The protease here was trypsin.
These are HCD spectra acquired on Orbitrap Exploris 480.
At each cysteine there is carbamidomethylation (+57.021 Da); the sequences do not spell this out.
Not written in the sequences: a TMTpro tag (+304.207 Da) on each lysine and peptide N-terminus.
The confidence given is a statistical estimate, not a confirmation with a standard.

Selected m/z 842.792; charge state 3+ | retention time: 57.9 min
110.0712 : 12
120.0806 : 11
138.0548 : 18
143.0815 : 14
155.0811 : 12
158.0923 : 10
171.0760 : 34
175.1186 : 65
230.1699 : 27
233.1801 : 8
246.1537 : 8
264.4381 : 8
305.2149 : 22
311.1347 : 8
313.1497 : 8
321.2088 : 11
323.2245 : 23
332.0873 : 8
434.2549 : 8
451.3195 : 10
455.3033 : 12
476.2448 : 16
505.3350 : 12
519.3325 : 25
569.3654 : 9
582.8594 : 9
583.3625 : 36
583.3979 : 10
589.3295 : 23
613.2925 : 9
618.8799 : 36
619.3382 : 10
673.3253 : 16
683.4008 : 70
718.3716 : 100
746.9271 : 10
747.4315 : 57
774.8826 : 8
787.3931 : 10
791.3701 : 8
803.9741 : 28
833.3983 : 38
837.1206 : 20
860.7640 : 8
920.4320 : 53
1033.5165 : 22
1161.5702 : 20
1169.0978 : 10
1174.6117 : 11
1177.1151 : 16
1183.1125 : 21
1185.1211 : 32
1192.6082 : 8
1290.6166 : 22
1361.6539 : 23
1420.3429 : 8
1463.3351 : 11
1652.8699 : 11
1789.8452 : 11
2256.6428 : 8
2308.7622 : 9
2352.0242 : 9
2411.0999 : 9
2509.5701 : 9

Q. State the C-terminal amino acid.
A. R = arginine.

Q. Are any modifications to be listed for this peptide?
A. Yes; deamidation on N11.

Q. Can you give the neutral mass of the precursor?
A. By the relation M = (m/z − 1.00728) × 3, M is 2525.354 Da.

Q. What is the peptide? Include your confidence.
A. KATQQAEQLSN[+0.9840]ELATER, 99%

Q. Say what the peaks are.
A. 158.09 y1-17; 175.12 y1; 305.21 whole tag; 455.30 b3^2; 476.24 y4; 519.33 b4^2; 583.36 b5^2; 589.33 y5; 618.88 b6^2; 683.40 b7^2; 718.37 y6; 747.43 b8^2; 803.97 b9^2; 833.40 y7; 837.12 parent-17^3; 920.43 y8; 1033.52 y9; 1161.57 y10; 1290.62 y11; 1361.65 y12; 1789.85 y16

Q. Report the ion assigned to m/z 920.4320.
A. The signal at m/z 920.4320 corresponds to y8, namely the last 8 residues (SNELATER), charge 1+.

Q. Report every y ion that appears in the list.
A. y1, y4, y5, y6, y7, y8, y9, y10, y11, y12 and y16.

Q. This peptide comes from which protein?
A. Myosin-11 (MYH11, P35749), residues 1761 to 1777.

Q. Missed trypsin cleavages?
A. Cleavage was missed after K1, for a total of 1.